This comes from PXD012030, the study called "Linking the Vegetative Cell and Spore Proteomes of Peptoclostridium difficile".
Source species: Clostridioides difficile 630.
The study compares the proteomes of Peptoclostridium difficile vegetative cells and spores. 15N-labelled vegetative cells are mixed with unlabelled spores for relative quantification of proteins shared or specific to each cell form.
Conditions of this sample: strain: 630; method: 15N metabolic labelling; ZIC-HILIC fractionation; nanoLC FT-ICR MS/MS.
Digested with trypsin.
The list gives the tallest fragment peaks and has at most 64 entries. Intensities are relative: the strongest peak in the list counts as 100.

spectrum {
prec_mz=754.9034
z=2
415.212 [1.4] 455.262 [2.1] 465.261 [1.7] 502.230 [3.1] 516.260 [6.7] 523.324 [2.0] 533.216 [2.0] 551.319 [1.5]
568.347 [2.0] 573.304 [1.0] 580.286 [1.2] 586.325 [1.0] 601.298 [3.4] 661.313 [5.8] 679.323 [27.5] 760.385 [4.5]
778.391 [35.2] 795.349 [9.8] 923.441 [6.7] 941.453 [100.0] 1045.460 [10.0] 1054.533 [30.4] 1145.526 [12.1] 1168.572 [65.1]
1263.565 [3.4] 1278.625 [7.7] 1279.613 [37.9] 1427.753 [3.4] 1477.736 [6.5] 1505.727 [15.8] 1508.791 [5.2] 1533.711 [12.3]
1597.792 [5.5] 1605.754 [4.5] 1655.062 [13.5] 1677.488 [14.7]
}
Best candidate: IVQNLYVYTHMK (99%)
Formula: C70H109N17O18S; Intensity explained: 73%; Backbone bonds with an ion: 7 of 11; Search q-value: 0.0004; From protein: Oligopeptidase F (CD630_32690, Q180B4); Protein's organism: Clostridioides difficile
Peak assignments: 415.21 -> y3, 455.26 -> b4, 516.26 -> y4, 533.22 -> int YTHM, 551.32 -> b5-17, 568.35 -> b5, 661.31 -> y5-18, 679.32 -> y5, 760.39 -> y6-18, 778.39 -> y6, 923.44 -> y7-18, 941.45 -> y7, 1054.53 -> y8, 1168.57 -> y9, 1278.63 -> y10-18, 1279.61 -> y10-17, 1508.79 -> precursor